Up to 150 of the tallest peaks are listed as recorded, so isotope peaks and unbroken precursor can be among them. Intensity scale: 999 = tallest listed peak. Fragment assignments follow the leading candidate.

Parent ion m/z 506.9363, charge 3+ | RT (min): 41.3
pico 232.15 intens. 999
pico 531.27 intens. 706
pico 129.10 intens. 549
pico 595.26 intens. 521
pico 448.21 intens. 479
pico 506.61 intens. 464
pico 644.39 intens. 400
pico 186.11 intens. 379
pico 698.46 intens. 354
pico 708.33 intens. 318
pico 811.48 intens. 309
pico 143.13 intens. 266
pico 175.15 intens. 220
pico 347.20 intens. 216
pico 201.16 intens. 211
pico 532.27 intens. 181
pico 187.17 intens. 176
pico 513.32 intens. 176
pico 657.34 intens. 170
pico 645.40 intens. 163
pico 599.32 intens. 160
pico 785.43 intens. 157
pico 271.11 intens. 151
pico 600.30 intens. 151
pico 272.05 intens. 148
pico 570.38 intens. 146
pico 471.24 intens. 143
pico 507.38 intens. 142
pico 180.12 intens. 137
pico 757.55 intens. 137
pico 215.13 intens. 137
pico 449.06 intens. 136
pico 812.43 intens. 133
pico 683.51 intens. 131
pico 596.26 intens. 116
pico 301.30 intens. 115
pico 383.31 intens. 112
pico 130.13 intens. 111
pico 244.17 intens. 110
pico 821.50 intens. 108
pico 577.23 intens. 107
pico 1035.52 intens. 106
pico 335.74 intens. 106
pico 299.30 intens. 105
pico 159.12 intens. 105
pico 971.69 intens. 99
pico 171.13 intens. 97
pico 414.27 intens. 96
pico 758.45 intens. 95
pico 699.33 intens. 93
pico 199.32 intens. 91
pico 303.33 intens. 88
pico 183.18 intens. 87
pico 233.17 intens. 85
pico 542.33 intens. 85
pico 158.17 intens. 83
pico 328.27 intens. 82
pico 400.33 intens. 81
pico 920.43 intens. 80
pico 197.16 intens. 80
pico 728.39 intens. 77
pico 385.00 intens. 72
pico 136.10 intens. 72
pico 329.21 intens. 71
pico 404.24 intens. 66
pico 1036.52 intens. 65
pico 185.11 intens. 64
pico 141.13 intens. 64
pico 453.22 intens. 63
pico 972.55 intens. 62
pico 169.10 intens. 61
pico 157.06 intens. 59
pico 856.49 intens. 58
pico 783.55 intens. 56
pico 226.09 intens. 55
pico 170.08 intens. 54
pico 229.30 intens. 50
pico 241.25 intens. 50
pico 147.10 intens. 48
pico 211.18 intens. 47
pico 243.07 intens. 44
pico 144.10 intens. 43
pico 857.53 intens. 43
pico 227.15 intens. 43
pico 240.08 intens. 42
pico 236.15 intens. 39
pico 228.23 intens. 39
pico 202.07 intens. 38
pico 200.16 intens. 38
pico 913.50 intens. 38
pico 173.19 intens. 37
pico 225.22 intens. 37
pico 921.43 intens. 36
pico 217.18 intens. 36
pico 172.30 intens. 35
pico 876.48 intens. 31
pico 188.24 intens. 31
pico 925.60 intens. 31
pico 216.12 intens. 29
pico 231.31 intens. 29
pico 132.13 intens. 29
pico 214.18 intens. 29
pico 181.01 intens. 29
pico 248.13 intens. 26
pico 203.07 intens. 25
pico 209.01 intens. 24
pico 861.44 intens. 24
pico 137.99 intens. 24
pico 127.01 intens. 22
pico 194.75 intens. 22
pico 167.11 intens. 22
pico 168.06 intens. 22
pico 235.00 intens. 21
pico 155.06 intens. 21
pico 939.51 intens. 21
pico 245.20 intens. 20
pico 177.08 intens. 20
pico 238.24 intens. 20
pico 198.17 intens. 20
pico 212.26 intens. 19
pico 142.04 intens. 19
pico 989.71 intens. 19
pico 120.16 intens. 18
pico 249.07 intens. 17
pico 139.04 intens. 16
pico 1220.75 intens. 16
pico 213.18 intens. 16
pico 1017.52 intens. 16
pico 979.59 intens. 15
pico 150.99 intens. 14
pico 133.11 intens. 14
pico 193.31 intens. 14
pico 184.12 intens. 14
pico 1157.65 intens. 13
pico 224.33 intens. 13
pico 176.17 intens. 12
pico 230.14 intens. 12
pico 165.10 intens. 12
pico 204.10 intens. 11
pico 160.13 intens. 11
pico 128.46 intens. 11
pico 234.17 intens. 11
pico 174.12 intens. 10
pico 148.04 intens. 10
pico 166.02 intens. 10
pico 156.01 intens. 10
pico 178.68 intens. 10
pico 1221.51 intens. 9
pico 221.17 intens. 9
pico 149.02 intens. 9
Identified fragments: 129.10 is b2, 158.17 is a3 or y1-NH3, 175.15 is y1, 186.11 is b3, 214.18 is y2-H2O, 215.13 is y2-NH3, 232.15 is y2, 299.30 is b4, 347.20 is y3, 448.21 is y4, 449.06 is y4 isotope, 577.23 is y5-H2O, 595.26 is y5, 596.26 is y5 isotope, 599.32 is b7, 644.39 is b13 2+, 698.46 is b8, 699.33 is b8 isotope, 708.33 is y6, 811.48 is b9, 812.43 is b9 isotope, 821.50 is y7, 920.43 is y8, 921.43 is y8 isotope, 1035.52 is y9, 1036.52 is y9 isotope
Candidate: GAGLGKDVLLM[Oxidation]TDGR
Confidence: confident
Close rivals: none
Chemical formula: C63H111N19O22S
Intensity explained: 43%
Protein match: Dihydroxy-acid dehydratase (ilvD, I7FCR6)
Taxon: Mycolicibacterium smegmatis
Order taken from the database: G1-A2, G5-K6

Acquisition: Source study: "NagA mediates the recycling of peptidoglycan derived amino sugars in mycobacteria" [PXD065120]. Sample: Mycolicibacterium smegmatis. Sample details: material: whole cells; medium: Middlebrook 7H9; time: mid-exponential phase (OD600 0.8); genotype: wild type. Proteins were proteolysed with trypsin. Tandem mass spectra were obtained on Orbitrap Fusion. Expect fragment mass errors of up to 0.5 m/z.